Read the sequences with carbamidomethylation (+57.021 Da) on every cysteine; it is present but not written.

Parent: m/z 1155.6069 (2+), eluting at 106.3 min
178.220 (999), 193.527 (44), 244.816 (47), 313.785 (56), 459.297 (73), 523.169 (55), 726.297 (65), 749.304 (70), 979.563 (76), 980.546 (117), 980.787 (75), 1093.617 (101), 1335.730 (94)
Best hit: (+42.01)-ALYDEDLLK(+114.04)NPFYLALQK [90%]
Modified residues: acetylation on the N-terminus and a diglycine remnant of ubiquitin on K9; Calculated mass: 2309.1943 Da; Mass error: +2.1 ppm; Intensity explained: 25%; Cleavages seen: 5 of 17; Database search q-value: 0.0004; Taxon: Homo sapiens; Neutral mass: 2309.199 Da
What each peak is: 459.297 -> y(4); 523.169 -> YDED internal; 749.304 -> b(6); 979.563 -> y(8); 1093.617 -> y(9); 1335.730 -> y(10)

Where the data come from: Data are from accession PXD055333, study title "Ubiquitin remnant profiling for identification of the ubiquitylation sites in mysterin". Material from Homo sapiens was analysed. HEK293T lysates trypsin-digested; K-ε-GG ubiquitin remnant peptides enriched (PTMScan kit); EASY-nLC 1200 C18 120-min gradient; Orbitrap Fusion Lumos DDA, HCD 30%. Experimental condition: strain: HEK293T; material: cells; genotype: mysterin RING finger mutant (H4014N) overexpression; extract: K-ε-GG ubiquitin remnant peptide enrichment. Cleaved with trypsin. Acquisition details: instrument Orbitrap Fusion Lumos, fragmentation HCD.